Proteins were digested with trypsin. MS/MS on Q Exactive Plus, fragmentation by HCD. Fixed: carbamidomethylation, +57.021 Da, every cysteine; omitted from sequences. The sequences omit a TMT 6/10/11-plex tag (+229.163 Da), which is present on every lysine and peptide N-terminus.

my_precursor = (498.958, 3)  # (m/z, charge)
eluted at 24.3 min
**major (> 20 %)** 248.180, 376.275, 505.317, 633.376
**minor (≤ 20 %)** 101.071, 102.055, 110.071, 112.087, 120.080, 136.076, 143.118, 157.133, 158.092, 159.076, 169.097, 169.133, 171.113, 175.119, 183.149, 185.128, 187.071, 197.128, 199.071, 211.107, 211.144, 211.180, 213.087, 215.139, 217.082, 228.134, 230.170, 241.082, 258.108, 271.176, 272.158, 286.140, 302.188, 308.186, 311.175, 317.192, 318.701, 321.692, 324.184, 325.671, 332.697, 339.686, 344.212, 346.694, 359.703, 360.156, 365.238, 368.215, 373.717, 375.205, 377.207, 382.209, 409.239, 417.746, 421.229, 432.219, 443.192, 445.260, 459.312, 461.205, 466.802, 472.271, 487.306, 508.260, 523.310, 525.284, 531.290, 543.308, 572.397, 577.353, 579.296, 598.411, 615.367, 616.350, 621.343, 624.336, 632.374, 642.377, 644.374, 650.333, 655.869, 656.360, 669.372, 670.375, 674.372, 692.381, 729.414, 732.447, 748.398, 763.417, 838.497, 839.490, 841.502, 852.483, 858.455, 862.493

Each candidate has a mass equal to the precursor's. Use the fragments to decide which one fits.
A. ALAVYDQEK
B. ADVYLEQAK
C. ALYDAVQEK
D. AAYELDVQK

C, that is, ALYDAVQEK.

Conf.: 0.99
Peak labels: 633.376: y3, 376.275: y1, 505.317: y2, 230.170: whole tag, 763.417: b5, 692.381: b4, 616.350: y3-NH3, 732.447: y4, 308.186: y3-H2O++, 136.076: imm. Y, 577.353: b3, 615.367: y3-H2O, 487.306: y2-H2O, 317.192: y3++, 101.071: imm. Q, 862.493: b6, 102.055: imm. E, 286.140: int(DAV), 674.372: b4-H2O